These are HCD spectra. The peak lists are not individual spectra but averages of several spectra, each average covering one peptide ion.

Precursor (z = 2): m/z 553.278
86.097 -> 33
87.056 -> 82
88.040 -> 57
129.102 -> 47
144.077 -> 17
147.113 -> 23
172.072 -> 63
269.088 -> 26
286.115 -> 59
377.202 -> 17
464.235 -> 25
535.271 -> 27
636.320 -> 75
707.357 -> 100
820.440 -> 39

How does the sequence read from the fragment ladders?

The 2+ precursor at m/z 553.278 corresponds to a neutral mass of 1104.541 Da.

y series (read from the C-terminus; start 19.018, water plus a proton):
y1 147.113: +128.095 = K
y3 377.202: +230.089 = a gap that may be E + T, or M + V (this step gives no order)
y4 464.235: +87.033 = S
y5 535.271: +71.036 = A
y6 636.320: +101.049 = T
y7 707.357: +71.037 = A
y8 820.440: +113.083 = L/I
Delta mass, final y ion to intact peptide (MH+): 285.11 = a gap of unknown composition

b series | from N-terminus | start H+ (1.007):
b2 172.072: +171.065 = a gap that may be G + N (this step gives no order)
b3 286.115: +114.043 = N

So far the sequence reads {171.065}NLATAS{230.089}K, with masses in place of the unread parts. L stands for leucine or isoleucine, which have the same mass.

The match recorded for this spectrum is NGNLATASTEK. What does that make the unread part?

The gap of 171.065 is NG, calculated 171.064.
The gap of 230.089 is TE, calculated 230.090.
Whole peptide: calculated 1104.541 Da, measured 1104.541.

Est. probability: 0.99
Identified fragments: immonium L/I (86.10); a1 (87.06); y1-18 (129.10); a2 (144.08); y1 (147.11); b2 (172.07); b3-17 (269.09); b3 (286.12); y3 (377.20); y4 (464.24); y5 (535.27); y6 (636.32); y7 (707.36); y8 (820.44)